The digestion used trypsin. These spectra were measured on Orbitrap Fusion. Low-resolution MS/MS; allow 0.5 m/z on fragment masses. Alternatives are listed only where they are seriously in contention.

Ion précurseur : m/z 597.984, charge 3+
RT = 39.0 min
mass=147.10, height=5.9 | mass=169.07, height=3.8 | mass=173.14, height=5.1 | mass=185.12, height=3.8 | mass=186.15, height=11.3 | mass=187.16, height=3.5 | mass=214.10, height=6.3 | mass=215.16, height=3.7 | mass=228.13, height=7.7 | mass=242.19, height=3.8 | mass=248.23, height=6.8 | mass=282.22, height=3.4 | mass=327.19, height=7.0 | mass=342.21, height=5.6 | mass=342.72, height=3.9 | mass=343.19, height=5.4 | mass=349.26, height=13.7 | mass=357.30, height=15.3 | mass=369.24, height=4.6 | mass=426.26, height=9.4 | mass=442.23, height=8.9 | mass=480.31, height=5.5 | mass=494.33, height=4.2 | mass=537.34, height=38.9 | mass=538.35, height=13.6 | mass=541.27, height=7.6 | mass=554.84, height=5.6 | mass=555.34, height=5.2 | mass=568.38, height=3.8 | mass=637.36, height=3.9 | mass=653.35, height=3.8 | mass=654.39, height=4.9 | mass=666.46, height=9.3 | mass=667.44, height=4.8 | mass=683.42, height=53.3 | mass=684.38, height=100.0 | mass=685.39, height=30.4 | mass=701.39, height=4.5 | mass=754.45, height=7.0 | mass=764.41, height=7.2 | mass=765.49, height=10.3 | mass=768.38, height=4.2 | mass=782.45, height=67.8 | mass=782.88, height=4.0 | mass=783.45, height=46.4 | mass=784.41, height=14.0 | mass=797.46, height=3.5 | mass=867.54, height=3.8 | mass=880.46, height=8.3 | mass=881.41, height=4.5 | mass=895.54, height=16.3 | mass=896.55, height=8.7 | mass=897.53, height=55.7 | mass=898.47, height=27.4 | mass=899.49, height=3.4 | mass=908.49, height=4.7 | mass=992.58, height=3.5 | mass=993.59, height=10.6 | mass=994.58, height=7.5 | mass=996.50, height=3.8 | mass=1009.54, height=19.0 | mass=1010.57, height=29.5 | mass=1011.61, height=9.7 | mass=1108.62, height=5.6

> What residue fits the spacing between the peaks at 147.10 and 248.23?
Observed 101.13, residue mass 101.05, matched to threonine (T).

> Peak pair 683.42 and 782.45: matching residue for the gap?
For a gap of 99.03, the match is valine (V), with residue mass 99.07.

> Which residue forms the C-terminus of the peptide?
The residue is lysine (K).

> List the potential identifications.
KIDPNDVINVFGMTTK
Probability correct: 0.99

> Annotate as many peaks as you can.
ion	m/z
y1 +K	147.10
y2 +T	248.23
y3 +T	349.26
y4 +M	480.31
y5 +G	537.34
y6 +F	684.38
y7 +V	783.45
y8 +N	897.53
y9 +I	1010.57
b2 +KI	242.19
b3 +D	357.30
b5 +PN	568.38
b6 +D	683.42
b6++	342.21
b7 +V	782.45
b8 +I	895.54
b9 +N	1009.54
b10 +V	1108.62
b10++	554.84
y8-NH3	880.46
y9-NH3	993.59
a4	426.26
a7	754.45
b6-NH3 or y6-H2O	666.46
y7-H2O or b7-NH3	765.49
y5 iso1	538.35
y6 iso1	685.39
y7 iso1	784.41
y8-NH3 iso1	881.41
b8 iso1	896.55
y8 iso1	898.47
y9-NH3 iso1	994.58
y9 iso1	1011.61